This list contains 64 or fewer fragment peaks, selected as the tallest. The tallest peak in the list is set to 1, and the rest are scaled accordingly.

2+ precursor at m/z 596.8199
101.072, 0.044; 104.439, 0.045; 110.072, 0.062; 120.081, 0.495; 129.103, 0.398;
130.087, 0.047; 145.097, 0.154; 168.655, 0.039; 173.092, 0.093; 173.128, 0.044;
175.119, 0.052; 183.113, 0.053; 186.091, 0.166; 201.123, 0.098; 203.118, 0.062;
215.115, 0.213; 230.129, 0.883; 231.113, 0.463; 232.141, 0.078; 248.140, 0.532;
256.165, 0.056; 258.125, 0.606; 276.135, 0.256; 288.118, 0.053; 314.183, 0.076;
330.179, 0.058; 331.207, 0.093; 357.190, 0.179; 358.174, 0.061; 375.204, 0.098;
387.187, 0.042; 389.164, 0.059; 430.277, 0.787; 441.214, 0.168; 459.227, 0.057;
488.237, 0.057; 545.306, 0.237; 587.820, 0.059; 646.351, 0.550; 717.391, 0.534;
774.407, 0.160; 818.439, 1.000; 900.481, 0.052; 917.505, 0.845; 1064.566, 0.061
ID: QFVTATDVVRG
Chance of being right: 99%
Modifications: none
Elemental formula: C52H85N15O17
Intensity explained: 73%
Organism: Homo sapiens
Precursor neutral mass: 1191.625 Da
Order taken from the database: R10-G11
Ions assigned:
a1: 101.07
F immonium: 120.08
internal TA-CO: 145.10
internal TA: 173.09
internal VT-CO: 173.13
internal VT-H2O: 183.11
internal VT: 201.12
y2-NH3: 215.12
y2: 232.14
a2: 248.14
b2-H2O: 258.13
b2: 276.14
internal ATD: 288.12
y3-NH3: 314.18
y3: 331.21
b3-H2O: 357.19
b3-NH3: 358.17
b3: 375.20
internal ATDV: 387.19
y4: 430.28
b4-NH3: 459.23
y5: 545.31
p-H2O^2: 587.82
y6: 646.35
y7: 717.39
y8: 818.44
y9-NH3: 900.48
y9: 917.51
y10: 1064.57

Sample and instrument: The sample was prepared from Homo sapiens. Peptide fragmentation: HCD.